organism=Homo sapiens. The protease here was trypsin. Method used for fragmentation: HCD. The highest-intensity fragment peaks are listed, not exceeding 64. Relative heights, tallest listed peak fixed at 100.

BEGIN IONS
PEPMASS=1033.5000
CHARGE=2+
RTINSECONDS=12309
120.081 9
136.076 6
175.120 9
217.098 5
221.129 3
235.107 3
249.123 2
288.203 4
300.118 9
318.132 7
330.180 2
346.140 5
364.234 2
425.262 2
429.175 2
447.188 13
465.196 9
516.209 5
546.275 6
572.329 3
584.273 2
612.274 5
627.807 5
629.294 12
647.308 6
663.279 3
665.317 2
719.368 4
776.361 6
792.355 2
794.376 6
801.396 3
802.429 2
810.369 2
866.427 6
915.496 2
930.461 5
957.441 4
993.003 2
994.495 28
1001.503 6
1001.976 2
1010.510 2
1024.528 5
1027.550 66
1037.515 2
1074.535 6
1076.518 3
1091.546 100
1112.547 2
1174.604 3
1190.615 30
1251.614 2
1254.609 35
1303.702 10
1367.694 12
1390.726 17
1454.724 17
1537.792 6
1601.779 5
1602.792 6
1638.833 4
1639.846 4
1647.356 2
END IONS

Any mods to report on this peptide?
Yes, report oxidation on M12.

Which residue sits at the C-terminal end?
Arginine, R.

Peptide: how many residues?
Residues: 16.

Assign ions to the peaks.
175.120,y1+
288.203,y2+
425.262,y3+
572.329,y4+
719.368,y5+
866.427,y6+
994.495,y7+
1091.546,y8+
546.275,y8++
1254.609,y9+
627.807,y9++
1367.694,y10+
1454.724,y11+
1601.779,y12+
801.396,y12++
235.107,b2+
465.196,b4+
612.274,b5+
1027.550,y8-CH4SO+
1074.535,y8-NH3+
1190.615,y9-CH4SO+
1303.702,y10-CH4SO+
1390.726,y11-CH4SO+
1537.792,y12-CH4SO+
1638.833,y13-CH4SO+
217.098,b2-H2O+
346.140,b3-H2O+
447.188,b4-H2O+
794.376,b7-H2O+
957.441,b8-H2O+
584.273,a5+
221.129,int TF-CO
249.123,int TF
300.118,int SET-H2O
318.132,int SET
120.081,immonium F
136.076,immonium Y
1602.792,y12+ M+1
1639.846,y13-CH4SO+ M+1

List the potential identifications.
FSETFSLYPQFM(+15.99)FHLR 99%

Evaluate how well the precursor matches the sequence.
That is an error of +4.2 ppm, since the calculated m/z is 1033.4957.

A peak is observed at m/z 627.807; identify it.
At m/z 627.807: y9++, corresponding to the last 9 residues (YPQFMFHLR), charge 2+.

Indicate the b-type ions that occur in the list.
b2, b4 and b5.

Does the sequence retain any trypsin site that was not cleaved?
None present.